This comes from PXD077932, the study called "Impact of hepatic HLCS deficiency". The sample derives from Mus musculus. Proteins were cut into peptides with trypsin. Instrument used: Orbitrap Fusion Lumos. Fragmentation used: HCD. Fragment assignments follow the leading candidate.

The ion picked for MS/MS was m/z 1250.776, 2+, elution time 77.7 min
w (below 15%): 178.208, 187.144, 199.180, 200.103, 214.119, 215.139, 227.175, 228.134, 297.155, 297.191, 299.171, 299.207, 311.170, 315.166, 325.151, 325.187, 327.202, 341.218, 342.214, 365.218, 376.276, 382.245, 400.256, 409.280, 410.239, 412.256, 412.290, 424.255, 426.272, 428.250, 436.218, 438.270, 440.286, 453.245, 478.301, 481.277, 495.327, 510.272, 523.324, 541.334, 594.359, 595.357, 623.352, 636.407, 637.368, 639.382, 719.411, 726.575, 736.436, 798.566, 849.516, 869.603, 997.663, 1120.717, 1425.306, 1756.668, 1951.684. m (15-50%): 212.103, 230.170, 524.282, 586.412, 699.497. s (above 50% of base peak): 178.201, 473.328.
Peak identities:
376.276  y1 +K[+229.1629]
473.328  y2 +P
586.412  y3 +L
699.497  y4 +L
798.566  y5 +V
869.603  y6 +A
997.663  y7 +Q
227.175  b2 +LL
341.218  b4 +GG
440.286  b5 +V
541.334  b6 +T
523.324  b6-H2O
636.407  b7-H2O
199.180  a2
412.290  a5
214.119  int(GGV)
228.134  int(LGG)
299.171  int(QAV)
315.166  int(GGVT)
325.187  int(LPN)
327.202  int(LGGV)
412.256  int(IQAV)
424.255  int(VLPN)
438.270  int(LPNI)
453.245  int(PNIQ)
524.282  int(PNIQA)
623.352  int(PNIQAV)
230.170  intact tag
Rank 1: LLGGVTIAQGGVLPNIQAVLLPK[+229.1629] - very high, 99%
Molecular formula: C113[13C]4H203N28[15N]O30
Matched intensity: 57%
Bond coverage: 11 of 22
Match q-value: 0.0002
Order not shown by the fragments: I7-I16